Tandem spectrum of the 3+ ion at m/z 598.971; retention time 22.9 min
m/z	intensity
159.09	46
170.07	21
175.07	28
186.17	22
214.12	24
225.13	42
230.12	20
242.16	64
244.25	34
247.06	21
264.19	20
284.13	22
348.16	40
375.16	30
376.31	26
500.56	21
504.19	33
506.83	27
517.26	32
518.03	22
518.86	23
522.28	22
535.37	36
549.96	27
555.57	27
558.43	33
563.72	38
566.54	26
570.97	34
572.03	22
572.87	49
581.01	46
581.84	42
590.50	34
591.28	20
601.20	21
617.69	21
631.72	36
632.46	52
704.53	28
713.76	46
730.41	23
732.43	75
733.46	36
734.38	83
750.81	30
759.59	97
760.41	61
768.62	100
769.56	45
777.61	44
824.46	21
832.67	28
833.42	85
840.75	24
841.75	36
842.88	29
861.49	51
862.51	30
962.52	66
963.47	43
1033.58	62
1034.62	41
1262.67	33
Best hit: LQQYTQATESSGRTPK
Chance of being right: 99%
Modifications: none; Elemental formula: C75H123N23O28; Intensity explained: 41%; Cleavages seen: 10 of 15; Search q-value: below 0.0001; Residues whose order the peaks leave open: T5-Q6, G12-T14, P15-K16
Fragment ions:
159.09	46	none
170.07	21	none
175.07	28	none
186.17	22	none
214.12	24	a2
225.13	42	b2-NH3
230.12	20	none
242.16	64	b2
244.25	34	y2
247.06	21	none
264.19	20	none
284.13	22	none
348.16	40	none
375.16	30	none
376.31	26	none
500.56	21	none
504.19	33	none
506.83	27	none
517.26	32	y10^2
518.03	22	none
518.86	23	y14^3
522.28	22	none
535.37	36	none
549.96	27	none
555.57	27	none
558.43	33	y5
563.72	38	none
566.54	26	none
570.97	34	none
572.03	22	none
572.87	49	none
581.01	46	none
581.84	42	none
590.50	34	none
591.28	20	none
601.20	21	none
617.69	21	none
631.72	36	y12^2
632.46	52	none
704.53	28	y13-H2O^2
713.76	46	y13^2
730.41	23	none
732.43	75	y7
733.46	36	y7 13C
734.38	83	none
750.81	30	none
759.59	97	none
760.41	61	none
768.62	100	none
769.56	45	none
777.61	44	y14^2
824.46	21	none
832.67	28	y15-H2O^2
833.42	85	b7
840.75	24	none
841.75	36	y15^2
842.88	29	none
861.49	51	y8
862.51	30	y8 13C
962.52	66	y9
963.47	43	y9 13C
1033.58	62	y10
1034.62	41	y10 13C
1262.67	33	y12

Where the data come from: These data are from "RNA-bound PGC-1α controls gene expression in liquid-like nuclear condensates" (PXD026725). The sample analysed here came from Mus musculus. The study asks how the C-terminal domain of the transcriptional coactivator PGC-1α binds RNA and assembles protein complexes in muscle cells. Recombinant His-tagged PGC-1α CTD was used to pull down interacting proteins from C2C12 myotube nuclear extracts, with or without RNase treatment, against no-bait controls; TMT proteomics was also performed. Peptides were produced with trypsin as the protease. Fragment tolerance: 0.5 m/z.